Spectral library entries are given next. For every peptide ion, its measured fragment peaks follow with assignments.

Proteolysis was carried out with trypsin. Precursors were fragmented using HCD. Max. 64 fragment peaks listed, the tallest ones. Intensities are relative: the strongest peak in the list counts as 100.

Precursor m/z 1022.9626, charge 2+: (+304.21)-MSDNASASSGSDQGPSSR
112.09 5 immonium R-NH3
113.71 5
113.72 5
138.06 3
158.09 5 y1-NH3
175.12 21 y1
204.09 4
230.17 12
232.18 4
233.18 8
245.12 3 y2-NH3
246.16 11
262.15 4 y2
305.21 17 whole tag
323.23 13
408.26 15 a1
429.21 6 y4-NH3
436.26 35 b1
446.24 10 y4
486.23 9 y5-NH3
503.26 15 y5
523.29 5 b2
613.31 11 y6-H2O
613.86 4
614.29 14 y6-NH3
631.32 100 y6
638.31 29 b3
746.35 4 y7
752.36 11 b4
795.40 5 a5
823.39 11 b5
890.40 7 y9
910.43 7 b6
927.61 16
977.44 6 y10
981.47 6 b7
1005.45 4
1014.46 19
1064.46 10 y11
1068.50 5 b8
1135.49 7 y12
1222.53 9 y13
1223.54 13 y13 isotope
1293.56 5 y14
1294.57 8 y14 isotope
1390.60 5
1391.60 6
1407.61 20 y15
1408.61 42
1414.60 9 b12
1415.61 11 b12 isotope
1523.64 4
1609.67 6 y17
1610.67 20
1741.71 4
1813.74 5
1816.75 4
1866.75 3
1867.76 10
1870.77 7
1872.78 11
1884.78 24
1885.79 56
1888.80 31
Confidence: confident

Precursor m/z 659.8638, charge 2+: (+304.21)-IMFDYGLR
104.05 2 immonium M
110.07 13
112.09 4 immonium R-NH3
115.09 2
116.07 3
120.08 9 immonium F
136.08 21 immonium Y
143.12 2 internal GL-CO
156.11 2
158.09 10 y1-NH3
169.13 2
171.11 4 internal GL
175.12 34 y1
187.14 2
212.10 2
230.17 11
232.18 3
233.18 6
263.10 2 internal FD
271.18 5 y2-NH3
288.20 2 y2
305.21 13 whole tag
323.23 10
328.20 4 y3-NH3
334.18 2 internal YGL
336.12 2 internal DYG
345.22 5 y3
388.29 2
390.30 7 a1
394.15 5 internal MFD
418.30 15 b1
451.32 15
462.71 3
491.26 8 y4-NH3
508.29 100 y4
525.83 2
549.34 11 b2
550.39 3
564.40 2
606.29 3 y5-NH3
614.38 5
623.31 2 y5
627.86 2
668.41 2 a3
696.41 4 b3
727.31 2
770.38 3 y6
811.43 22 b4
901.42 8 y7
974.49 3 b5
1014.51 2
1031.52 6 b6
1086.54 2
1089.55 3
1140.55 8
1144.57 5
1146.57 4
1157.58 22
1158.58 48
1159.46 2
1161.59 14
1162.59 22
1186.57 3
1188.58 2
Confidence: confident

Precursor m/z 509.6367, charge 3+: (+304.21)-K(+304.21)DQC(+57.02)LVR
102.06 14
104.05 24
110.07 34
112.09 20 immonium R-NH3
115.09 8
116.07 9
120.08 29
136.08 7
157.11 6 y1-H2O
158.09 15 y1-NH3
165.10 9
175.12 100 y1
230.17 21
230.64 30
233.09 6
233.18 8
269.12 6
274.19 14 y2
284.17 6
286.15 8
304.16 18
305.21 20 whole tag
323.23 8
338.67 13
362.24 16
388.29 7
426.78 12 b2 2+
436.26 9
443.24 12
451.32 9
460.26 13
468.71 46
475.32 12
490.80 12 b3 2+
556.82 7
558.26 8
570.82 13 b4 2+
590.35 47
616.31 6
627.36 6 b5 2+
658.33 8 y5-NH3
659.31 19
675.36 50 y5
683.32 10
683.39 13
683.82 10
683.88 26
685.32 12
685.39 21
685.82 13
685.89 26
721.39 7
780.32 7
788.35 13
862.41 7
919.40 11
1034.42 9
1188.60 6
1204.63 16
1206.63 27
1212.65 23
1214.66 21
1216.67 26
1218.66 8
Confidence: confident

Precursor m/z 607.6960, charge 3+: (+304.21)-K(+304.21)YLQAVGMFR
101.07 17 immonium Q
110.07 100
112.09 8 immonium R-NH3
120.08 86 immonium F
136.08 37 immonium Y
156.08 30
158.09 12 y1-NH3
167.05 10
175.12 44 y1
187.14 19
190.10 8
230.17 34
233.18 10
305.16 12 y5 2+
305.21 17 whole tag
309.20 7
321.21 8
323.23 57
345.23 12
348.26 9
359.71 21
376.25 42
382.26 8
387.24 11
388.22 12
396.28 12
401.23 37
410.24 18
418.30 23
443.78 14
450.79 9 b2 2+
451.32 12
489.34 52
507.34 11 b3 2+
508.34 12
510.25 10 y4
523.34 9
571.36 12 b4 2+
581.36 48
617.39 49
647.34 11
680.36 9 y6
684.93 21 b7 2+
693.43 23
740.39 13
764.46 24
775.91 15
806.51 10
808.41 14 y7
830.47 7
830.97 25
832.48 50
921.50 13 y8
1084.56 16 y9
1489.80 9
1498.80 14
1500.79 28
1504.80 8
1506.82 51
1508.83 37
1510.84 46
1512.82 8
1534.81 9
1538.82 8
Confidence: confident

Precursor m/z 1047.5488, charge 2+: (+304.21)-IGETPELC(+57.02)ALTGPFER
110.07 13
169.10 11
175.12 54 y1
227.10 15 internal PE
228.05 19
230.17 59
232.18 13
233.18 22
305.21 83 whole tag
321.21 11
323.23 16
333.21 12
388.29 14
390.30 55 a1
418.30 100 b1
436.26 12
451.32 36
475.32 13 b2
507.29 15
508.34 52
535.27 21
537.27 12
548.28 12 y4
572.37 11
576.37 15 a3
588.28 15 y5-NH3
604.36 63 b3
605.30 21 y5
623.37 15
635.34 17
677.42 11 a4
690.41 10
696.45 13
703.41 18
705.41 37 b4
706.35 14 y6
733.40 11
734.41 25
735.41 26
754.46 11
758.24 13
810.37 10
819.44 13 y7
857.57 12
866.49 11
950.53 11
984.05 10
1015.54 26
1025.53 12
1050.50 16 y9
1163.58 19 y10
1275.66 11 b9
1388.73 11 b10
1389.68 80 y12
1446.71 10
1490.73 45 y13
1619.76 10
1676.80 76 y15
1761.92 14
1864.92 11
1919.93 13
1932.96 32
1933.95 56
1936.97 69
Confidence: confident